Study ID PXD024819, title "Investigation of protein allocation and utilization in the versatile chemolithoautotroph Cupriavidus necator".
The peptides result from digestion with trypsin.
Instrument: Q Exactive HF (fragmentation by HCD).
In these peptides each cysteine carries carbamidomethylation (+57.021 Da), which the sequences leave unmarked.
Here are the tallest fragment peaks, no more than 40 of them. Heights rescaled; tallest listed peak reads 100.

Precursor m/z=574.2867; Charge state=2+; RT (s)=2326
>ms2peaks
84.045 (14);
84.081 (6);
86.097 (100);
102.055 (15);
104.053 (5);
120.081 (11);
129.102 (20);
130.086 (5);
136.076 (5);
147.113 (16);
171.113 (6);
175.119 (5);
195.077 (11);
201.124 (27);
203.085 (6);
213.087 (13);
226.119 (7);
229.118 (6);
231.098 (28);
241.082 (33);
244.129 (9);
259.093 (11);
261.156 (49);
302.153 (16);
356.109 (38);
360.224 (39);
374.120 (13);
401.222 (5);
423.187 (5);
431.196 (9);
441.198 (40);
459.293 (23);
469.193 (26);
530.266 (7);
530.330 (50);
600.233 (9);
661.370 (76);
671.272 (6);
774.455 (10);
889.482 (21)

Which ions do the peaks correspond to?
84.05 is Imm-E-H2O, 84.08 is Imm-K-NH3, 86.10 is Imm-L/I, 102.06 is a(1), 104.05 is Imm-M, 129.10 is y(1)-H2O, 130.09 is y(1)-NH3, 147.11 is y(1), 171.11 is internal-AV, 201.12 is internal-DI-CO, 203.09 is internal-MA, 229.12 is internal-DI, 231.10 is a(2), 241.08 is b(2)-H2O, 244.13 is y(2)-NH3, 259.09 is b(2), 261.16 is y(2), 302.15 is internal-MAV, 356.11 is b(3)-H2O, 360.22 is y(3), 374.12 is b(3), 401.22 is internal-MAVV, 431.20 is internal-DIMA, 459.29 is y(4), 469.19 is b(4)-H2O, 530.33 is y(5), 600.23 is b(5)-H2O, 661.37 is y(6), 671.27 is b(6)-H2O, 774.46 is y(7), 889.48 is y(8)

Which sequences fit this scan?
EEDIMAVVNK 0.99

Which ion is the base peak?
The peak at m/z 86.097 is the ion Imm-L/I, which here means the immonium ion of leucine or isoleucine.

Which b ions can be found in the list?
b2 and b3.